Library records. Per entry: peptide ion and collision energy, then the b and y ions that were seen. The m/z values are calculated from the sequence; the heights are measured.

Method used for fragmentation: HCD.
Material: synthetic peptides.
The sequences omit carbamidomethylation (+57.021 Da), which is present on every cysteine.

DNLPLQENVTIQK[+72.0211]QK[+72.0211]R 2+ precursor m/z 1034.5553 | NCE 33
175.119	2998 <y1>
230.077	6147 <b2>
343.161	1594 <b3>
375.235	1511 <y2>
440.214	856 <b4>
503.294	1875 <y3>
681.357	1814 <b6>
703.410	2871 <y4>
810.399	467 <b7>
831.468	6367 <y5>
863.478	1445 <y13++>
924.442	532 <b8>
944.552	3086 <y6>
1045.600	10000 <y7>
1144.668	2473 <y8>
1258.711	5415 <y9>
1387.754	6372 <y10>
1515.812	2798 <y11>
1628.897	1186 <y12>
1725.949	2998 <y13>

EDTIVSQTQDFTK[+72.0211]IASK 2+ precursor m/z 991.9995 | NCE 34
147.113	5049 <y1>
234.145	2695 <y2>
245.077	3872 <b2>
305.182	5898 <y3>
346.124	10000 <b3>
418.266	2891 <y4>
459.209	4033 <b4>
618.382	2534 <y5>
719.430	3264 <y6>
819.441	1510 <y14++>
866.498	2678 <y7>
981.525	3416 <y8>
1109.584	2385 <y9>
1210.631	4177 <y10>
1338.690	1539 <y11>
1425.722	8638 <y12>
1524.790	3425 <y13>

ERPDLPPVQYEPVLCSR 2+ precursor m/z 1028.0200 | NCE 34
175.119	4204 <y1>
262.151	1884 <y2>
286.151	1940 <b2>
498.231	10000 <b4>
611.315	3452 <b5>
722.866	2070 <y12++>
731.387	2629 <y6>
963.499	1851 <y16++>
1324.653	1976 <b11>
1347.673	996 <y11>
1444.725	5059 <y12>
1557.809	4456 <y13>
1769.889	996 <y15>

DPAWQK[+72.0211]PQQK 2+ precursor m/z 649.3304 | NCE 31
147.113	2832 <y1>
213.087	5845 <b2>
275.171	1837 <y2>
284.124	7998 <b3>
403.230	1729 <y3>
414.732	336 <y6++>
448.219	295 <b7++>
470.203	1614 <b4>
500.283	10000 <y4>
507.772	773 <y7++>
591.817	1074 <y9++>
598.262	1064 <b5>
700.399	4490 <y5>
798.378	1545 <b6>
828.457	3835 <y6>
1014.537	4075 <y7>
1085.574	2198 <y8>
1151.548	86 <b9>

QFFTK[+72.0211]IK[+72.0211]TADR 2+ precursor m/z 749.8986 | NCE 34
175.119	3821 <y1>
276.134	2064 <b2>
290.146	631 <y2>
361.183	1497 <y3>
388.219	110 <y6++>
423.203	1299 <b3>
462.231	4099 <y4>
488.277	276 <y7++>
524.250	186 <b4>
538.801	298 <y8++>
612.335	89 <y9++>
662.347	7734 <y5>
724.366	135 <b5>
775.431	9170 <y6>
975.547	5381 <y7>
1076.595	8481 <y8>
1223.663	10000 <y9>
1370.731	938 <y10>

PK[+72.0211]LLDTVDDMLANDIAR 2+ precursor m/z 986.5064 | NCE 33
175.119	1309 <y1>
246.156	390 <y2>
298.176	10000 <b2>
359.240	2279 <y3>
411.260	6147 <b3>
474.267	347 <y4>
524.344	1355 <b4>
588.310	588 <y5>
639.371	1617 <b5>
659.347	1456 <y6>
740.419	223 <b6>
772.431	908 <y7>
903.472	3262 <y8>
954.514	181 <b8>
1018.499	2864 <y9>
1069.541	289 <b9>
1133.526	4004 <y10>
1200.582	91 <b10>
1232.594	2700 <y11>
1333.642	4741 <y12>
1448.669	5269 <y13>
1561.753	4722 <y14>
1674.837	4583 <y15>
1874.953	218 <y16>

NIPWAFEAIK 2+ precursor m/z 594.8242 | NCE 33
147.113	1479 <y1>
228.134	1624 <b2>
260.197	696 <y2>
325.187	127 <b3>
331.234	1025 <y3>
432.734	133 <y7++>
460.277	1091 <y4>
481.261	6074 <y8++>
607.345	2108 <y5>
678.382	6768 <y6>
864.461	5557 <y7>
961.514	10000 <y8>

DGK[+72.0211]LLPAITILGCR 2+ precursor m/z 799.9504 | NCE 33
173.056	122 <b2>
175.119	594 <y1>
373.172	10000 <b3>
392.171	85 <y3>
486.256	2383 <b4>
599.340	483 <b5>
767.430	56 <b7>

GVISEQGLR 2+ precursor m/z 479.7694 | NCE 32
157.097	2476 <b2>
175.119	2964 <y1>
270.181	1483 <b3>
288.203	1882 <y2>
345.224	909 <y3>
357.213	153 <b4>
401.725	896 <y7++>
473.283	2242 <y4>
486.256	42 <b5>
602.326	1971 <y5>
671.336	839 <b7>
689.358	10000 <y6>
784.420	425 <b8>
802.442	3953 <y7>

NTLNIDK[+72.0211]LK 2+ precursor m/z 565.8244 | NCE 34
147.113	1561 <y1>
216.098	4861 <b2>
260.197	1357 <y2>
329.182	1479 <b3>
344.716	73 <y5++>
401.737	89 <y6++>
443.225	352 <b4>
460.313	3044 <y3>
556.309	217 <b5>
575.340	5049 <y4>
688.424	4407 <y5>
802.467	10000 <y6>
915.551	6665 <y7>
1016.599	297 <y8>

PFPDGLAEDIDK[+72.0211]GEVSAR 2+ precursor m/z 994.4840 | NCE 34
175.119	4702 <y1>
245.128	608 <b2>
618.321	905 <y6>
681.331	1183 <y12++>
698.351	1833 <b7>
818.437	966 <y7>
823.897	1637 <y15++>
933.464	781 <y8>
1046.548	748 <y9>
1161.575	1118 <y10>
1170.531	10000 <b11>
1290.617	1060 <y11>
1361.654	1216 <y12>
1646.787	1458 <y15>
1743.840	708 <y16>

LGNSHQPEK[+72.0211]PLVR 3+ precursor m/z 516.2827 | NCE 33
171.113	960 <b2>
175.119	1492 <y1>
242.666	1418 <y4++>
274.187	404 <y2>
319.156	189 <b6++>
342.724	286 <y5++>
387.271	775 <y3>
455.771	677 <y7++>
484.324	10000 <y4>
509.247	597 <b5>
532.262	138 <b9++>
588.330	688 <y9++>
631.846	406 <y10++>
637.305	2440 <b6>
684.440	2123 <y5>
688.868	445 <y11++>
717.378	2793 <y12++>
813.483	806 <y6>
863.401	1099 <b8>
910.536	9663 <y7>
1038.594	1816 <y8>
1063.517	219 <b9>
1175.653	161 <y9>

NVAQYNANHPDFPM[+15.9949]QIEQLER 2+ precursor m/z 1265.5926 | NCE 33
175.119	10000 <y1>
214.119	7134 <b2>
285.156	3926 <b3>
413.214	3650 <b4>
545.304	2788 <y4>
1012.460	4556 <b9>
1159.578	2969 <y9>
1224.539	3396 <b11>
1306.646	3340 <y10>
1518.726	3960 <y12>